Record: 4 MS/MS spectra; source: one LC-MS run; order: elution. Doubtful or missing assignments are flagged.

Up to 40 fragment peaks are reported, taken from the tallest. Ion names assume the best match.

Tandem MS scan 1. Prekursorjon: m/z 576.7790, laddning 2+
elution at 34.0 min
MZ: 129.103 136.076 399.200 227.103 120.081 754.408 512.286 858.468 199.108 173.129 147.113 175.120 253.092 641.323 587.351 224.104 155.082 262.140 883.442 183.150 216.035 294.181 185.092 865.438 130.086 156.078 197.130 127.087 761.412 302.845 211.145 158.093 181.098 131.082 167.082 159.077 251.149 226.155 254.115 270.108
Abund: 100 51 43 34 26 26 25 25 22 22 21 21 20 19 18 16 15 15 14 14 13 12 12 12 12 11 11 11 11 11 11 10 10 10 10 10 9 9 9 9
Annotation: none made
Sequence: no reliable match

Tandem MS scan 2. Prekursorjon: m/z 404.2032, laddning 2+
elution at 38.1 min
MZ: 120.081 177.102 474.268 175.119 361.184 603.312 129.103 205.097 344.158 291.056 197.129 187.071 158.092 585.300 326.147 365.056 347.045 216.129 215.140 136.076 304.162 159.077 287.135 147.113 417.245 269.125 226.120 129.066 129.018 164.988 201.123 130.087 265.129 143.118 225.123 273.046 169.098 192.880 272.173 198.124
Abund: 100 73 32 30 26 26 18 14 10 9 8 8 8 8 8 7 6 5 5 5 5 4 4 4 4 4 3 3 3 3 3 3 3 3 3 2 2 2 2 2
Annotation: {"immonium F": 120.08, "y1-NH3": 158.09, "int GE-CO": 159.08, "y1": 175.12, "a2": 177.10, "int GE": 187.07, "b2": 205.10, "y2-NH3": 287.14, "y2": 304.16, "y3-NH3": 344.16, "y3": 361.18, "y4": 474.27, "y5-H2O": 585.30, "y5": 603.31}
Sequence: GFEIGER (85%)
Backbone bonds with an ion: 5 of 6 | Order taken from the database: G1-F2

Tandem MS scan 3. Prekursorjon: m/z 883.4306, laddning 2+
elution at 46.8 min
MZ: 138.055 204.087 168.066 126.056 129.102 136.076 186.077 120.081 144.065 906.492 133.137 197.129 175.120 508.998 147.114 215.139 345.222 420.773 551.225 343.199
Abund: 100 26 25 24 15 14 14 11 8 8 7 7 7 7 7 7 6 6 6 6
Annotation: none made
Sequence: not identified

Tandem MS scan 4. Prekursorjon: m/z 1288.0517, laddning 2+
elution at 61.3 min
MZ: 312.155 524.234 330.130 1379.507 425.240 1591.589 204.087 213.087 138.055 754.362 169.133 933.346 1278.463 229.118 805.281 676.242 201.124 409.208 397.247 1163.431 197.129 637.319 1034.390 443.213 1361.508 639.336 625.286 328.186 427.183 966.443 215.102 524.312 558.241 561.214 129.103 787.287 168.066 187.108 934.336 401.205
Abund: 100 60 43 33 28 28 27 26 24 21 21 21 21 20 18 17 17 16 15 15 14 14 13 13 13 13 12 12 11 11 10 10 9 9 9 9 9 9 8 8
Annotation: none made
Sequence: unidentified

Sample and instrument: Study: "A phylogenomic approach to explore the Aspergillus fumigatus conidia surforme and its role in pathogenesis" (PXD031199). Trypsin shaving of the conidial surface of four Aspergillus species (A. fumigatus, A. fischeri, A. oerlinghausenensis, A. lentulus) in resting and swollen (4 h germinated) conidia. The aim is to find surface proteins unique to A. fumigatus. Three biological replicates per species. The proteins had been digested by trypsin. The mass spectrometer used for acquisition was Q Exactive HF.